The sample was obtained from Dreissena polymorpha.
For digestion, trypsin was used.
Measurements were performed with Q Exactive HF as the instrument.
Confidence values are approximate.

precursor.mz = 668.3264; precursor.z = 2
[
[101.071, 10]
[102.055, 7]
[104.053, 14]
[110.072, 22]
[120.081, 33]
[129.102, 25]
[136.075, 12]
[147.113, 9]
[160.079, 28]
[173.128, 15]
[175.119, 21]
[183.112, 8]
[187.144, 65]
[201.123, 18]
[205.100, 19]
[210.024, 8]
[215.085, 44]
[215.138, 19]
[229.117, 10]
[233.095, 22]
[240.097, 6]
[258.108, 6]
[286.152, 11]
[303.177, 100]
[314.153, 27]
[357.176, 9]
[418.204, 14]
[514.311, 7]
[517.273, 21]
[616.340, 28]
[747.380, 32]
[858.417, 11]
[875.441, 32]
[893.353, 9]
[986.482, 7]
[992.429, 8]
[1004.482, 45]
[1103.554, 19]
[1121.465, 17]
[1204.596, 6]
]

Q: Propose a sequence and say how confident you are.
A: MTVEQMVVDQR (near certain)

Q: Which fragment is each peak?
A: 101.071 imm Q, 102.055 imm E, 104.053 imm M, 173.128 int TV-CO, 175.119 y1, 183.112 int TV-H2O, 201.123 int TV, 205.100 a2, 215.085 b2-H2O, 229.117 int VE, 233.095 b2, 240.097 int EQ-H2O, 258.108 int EQ, 286.152 y2-NH3, 303.177 y2, 314.153 b3-H2O, 357.176 int VEQ, 418.204 y3, 517.273 y4, 616.340 y5, 747.380 y6, 858.417 y7-NH3, 875.441 y7, 1004.482 y8, 1103.554 y9, 1204.596 y10

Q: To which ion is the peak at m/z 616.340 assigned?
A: The ion at m/z 616.340 is y5, corresponding to the last 5 residues (VVDQR), charge 1+.

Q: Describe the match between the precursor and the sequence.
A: The calculated m/z equals 668.3234; accordingly, the error equals +4.5 ppm.

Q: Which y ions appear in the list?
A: y1, y2, y3, y4, y5, y6, y7, y8, y9 and y10.